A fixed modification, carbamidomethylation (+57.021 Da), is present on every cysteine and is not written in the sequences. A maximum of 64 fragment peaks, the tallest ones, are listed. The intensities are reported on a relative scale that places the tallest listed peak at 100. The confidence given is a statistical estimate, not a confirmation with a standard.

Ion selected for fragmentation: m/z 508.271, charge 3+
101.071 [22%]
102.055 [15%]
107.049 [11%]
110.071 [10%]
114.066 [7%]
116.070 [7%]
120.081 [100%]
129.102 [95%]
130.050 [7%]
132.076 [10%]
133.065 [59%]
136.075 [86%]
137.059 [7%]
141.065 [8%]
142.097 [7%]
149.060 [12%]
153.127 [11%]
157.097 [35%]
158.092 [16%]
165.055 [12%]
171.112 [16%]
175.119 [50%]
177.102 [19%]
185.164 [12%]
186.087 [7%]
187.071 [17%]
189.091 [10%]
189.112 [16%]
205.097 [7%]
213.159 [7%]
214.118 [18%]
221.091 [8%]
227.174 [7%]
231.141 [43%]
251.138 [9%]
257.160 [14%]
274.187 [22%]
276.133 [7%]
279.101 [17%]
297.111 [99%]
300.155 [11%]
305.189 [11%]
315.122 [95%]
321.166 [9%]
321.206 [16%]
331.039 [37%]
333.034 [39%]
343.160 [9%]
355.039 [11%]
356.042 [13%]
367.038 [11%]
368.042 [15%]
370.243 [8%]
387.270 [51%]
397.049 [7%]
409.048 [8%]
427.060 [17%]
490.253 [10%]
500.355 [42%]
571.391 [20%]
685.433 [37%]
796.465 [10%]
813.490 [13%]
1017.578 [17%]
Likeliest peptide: [+43.0058]-LGEYGFQNALIVR
Est. probability: 45%
Could also be: [+43.0058]-LGEYGFQNAILVR, probability 45%
Mass alone cannot separate the I and L versions.
Observed mass: 1521.791 Da
Peak labels, taking the likeliest candidate:
101.071 → imm(Q)
102.055 → imm(E)
120.081 → imm(F)
129.102 → a1
136.075 → imm(Y)
157.097 → b1
158.092 → y1-17
175.119 → y1
177.102 → internal GF-28
185.164 → internal IV-28
186.087 → internal NA
187.071 → internal GE
205.097 → internal GF
213.159 → internal IV
214.118 → b2
221.091 → internal YG
227.174 → internal LI
257.160 → y2-17
274.187 → y2
276.133 → internal FQ
343.160 → b3
370.243 → y3-17
387.270 → y3
500.355 → y4
571.391 → y5
685.433 → y6
796.465 → y7-17
813.490 → y7
1017.578 → y9

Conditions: The sample was obtained from Rattus norvegicus. Conditions of this sample: method: nanoLC-MS/MS, data-dependent acquisition, label-free. The protease used was trypsin.